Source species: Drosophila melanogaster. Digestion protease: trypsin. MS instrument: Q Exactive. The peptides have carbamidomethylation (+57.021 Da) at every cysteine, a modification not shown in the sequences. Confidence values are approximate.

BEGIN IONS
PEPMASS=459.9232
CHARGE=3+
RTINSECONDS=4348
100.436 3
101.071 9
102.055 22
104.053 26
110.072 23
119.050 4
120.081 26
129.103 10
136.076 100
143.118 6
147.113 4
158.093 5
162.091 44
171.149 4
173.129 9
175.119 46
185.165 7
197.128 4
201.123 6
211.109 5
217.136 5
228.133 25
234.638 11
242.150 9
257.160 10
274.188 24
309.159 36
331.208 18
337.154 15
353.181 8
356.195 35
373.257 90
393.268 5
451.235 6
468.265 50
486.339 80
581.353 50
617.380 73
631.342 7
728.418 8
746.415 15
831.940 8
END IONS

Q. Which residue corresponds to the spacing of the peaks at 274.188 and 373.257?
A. Subtraction gives 99.069, which matches the residue mass of valine (V) (99.068).

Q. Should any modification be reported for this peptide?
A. None to report.

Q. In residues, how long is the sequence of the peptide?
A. 11 residues in total.

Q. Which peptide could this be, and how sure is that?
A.
#1 VQQLYEMIVVR [0.99]

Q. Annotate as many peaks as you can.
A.
136.08 immonium Y
373.26 y3
486.34 y4
617.38 y5
175.12 y1
356.20 b3
104.05 immonium M
228.13 b2
274.19 y2
102.06 immonium E
746.42 y6
257.16 y2-NH3
242.15 int QL
101.07 immonium Q
728.42 y6-H2O
631.34 y10-NH3++
158.09 y1-NH3
211.11 b2-NH3

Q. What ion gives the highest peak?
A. m/z 136.076, ion immonium Y, the immonium ion of tyrosine.

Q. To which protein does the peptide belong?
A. Dynein axonemal heavy chain 7 (Dhc36C, A0A6H2EJG3), residues 1583 to 1593.